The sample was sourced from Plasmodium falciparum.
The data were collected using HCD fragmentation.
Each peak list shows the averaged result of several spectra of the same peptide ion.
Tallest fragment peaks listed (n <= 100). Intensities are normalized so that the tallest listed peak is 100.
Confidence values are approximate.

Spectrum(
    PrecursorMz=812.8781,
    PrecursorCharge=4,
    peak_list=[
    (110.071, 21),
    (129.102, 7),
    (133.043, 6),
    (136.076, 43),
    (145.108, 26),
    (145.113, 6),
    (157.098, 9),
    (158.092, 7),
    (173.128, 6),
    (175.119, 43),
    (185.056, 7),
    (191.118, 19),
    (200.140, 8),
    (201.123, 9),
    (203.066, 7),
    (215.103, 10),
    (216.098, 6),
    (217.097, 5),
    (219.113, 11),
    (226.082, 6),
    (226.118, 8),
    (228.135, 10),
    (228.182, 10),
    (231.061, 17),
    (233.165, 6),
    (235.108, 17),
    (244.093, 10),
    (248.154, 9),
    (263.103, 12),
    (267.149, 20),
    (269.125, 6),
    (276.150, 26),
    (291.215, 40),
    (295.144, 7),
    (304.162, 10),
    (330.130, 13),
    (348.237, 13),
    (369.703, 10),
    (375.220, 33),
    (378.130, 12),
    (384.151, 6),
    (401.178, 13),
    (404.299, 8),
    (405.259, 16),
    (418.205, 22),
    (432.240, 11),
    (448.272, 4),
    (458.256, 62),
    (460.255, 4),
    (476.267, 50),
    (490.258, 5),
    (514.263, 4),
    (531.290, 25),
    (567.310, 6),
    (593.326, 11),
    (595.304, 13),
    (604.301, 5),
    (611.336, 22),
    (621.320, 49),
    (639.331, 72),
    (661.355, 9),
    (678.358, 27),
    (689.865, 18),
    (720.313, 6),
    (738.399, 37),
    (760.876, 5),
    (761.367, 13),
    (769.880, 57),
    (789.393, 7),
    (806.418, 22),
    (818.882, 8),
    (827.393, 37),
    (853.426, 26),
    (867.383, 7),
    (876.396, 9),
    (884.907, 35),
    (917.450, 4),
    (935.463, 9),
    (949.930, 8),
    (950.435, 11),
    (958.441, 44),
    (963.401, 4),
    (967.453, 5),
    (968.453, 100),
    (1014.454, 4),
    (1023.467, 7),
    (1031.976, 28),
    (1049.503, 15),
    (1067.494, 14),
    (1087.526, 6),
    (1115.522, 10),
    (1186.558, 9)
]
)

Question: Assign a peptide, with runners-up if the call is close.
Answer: (itraq4)-MVTYVDDFAFFDDC(cam)GK(itraq4)NEQFLNER, 99%

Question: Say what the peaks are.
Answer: 133.043 = immonium C(cam); 136.076 = immonium Y; 145.108 = whole tag; 158.092 = y(1)-NH3; 173.128 = int VT-CO; 175.119 = y(1); 191.118 = int FA-CO; 200.140 = int LN-CO; 201.123 = int VT; 203.066 = int DD-CO; 215.103 = int VD; 216.098 = int NE-CO; 219.113 = int FA; 226.082 = int NE-H2O; 228.135 = int LN; 231.061 = int DD; 235.108 = int DF-CO; 244.093 = int NE; 248.154 = a(1); 263.103 = int DF; 267.149 = int FF-CO; 276.150 = b(1); 295.144 = int FF; 304.162 = y(2); 330.130 = int VDD; 375.220 = b(2); 378.130 = int DDF; 401.178 = y(3)-NH3; 418.205 = y(3); 448.272 = a(3); 458.256 = b(3)-H2O; 476.267 = b(3); 490.258 = int C(cam)GK(itraq4); 514.263 = y(4)-NH3; 531.290 = y(4); 604.301 = int C(cam)GK(itraq4)N; 611.336 = a(4); 621.320 = b(4)-H2O; 639.331 = b(4); 661.355 = y(9)²⁺; 678.358 = y(5); 689.865 = y(10)²⁺; 738.399 = b(5); 760.876 = y(11)-H2O²⁺; 761.367 = y(11)-NH3²⁺; 769.880 = y(11)²⁺; 789.393 = y(6)-NH3; 806.418 = y(6); 818.882 = y(12)-NH3²⁺; 827.393 = y(12)²⁺; 853.426 = b(6); 876.396 = y(13)-NH3²⁺; 884.907 = y(13)²⁺; 917.450 = y(7)-H2O; 935.463 = y(7); 949.930 = y(14)-NH3²⁺; 950.435 = b(7)-H2O; 958.441 = y(14)²⁺; 968.453 = b(7); 1023.467 = y(15)-NH3²⁺; 1031.976 = y(15)²⁺; 1049.503 = y(8); 1067.494 = y(16)²⁺; 1087.526 = a(8); 1115.522 = b(8); 1186.558 = b(9)

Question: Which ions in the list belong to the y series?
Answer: y1, y2, y3, y4, y5, y6, y7, y8, y9, y10, y11, y12, y13, y14, y15 and y16.

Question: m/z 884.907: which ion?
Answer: That's y(13)²⁺ at m/z 884.907, in other words the last 13 residues (DDCGKNEQFLNER), charge 2+.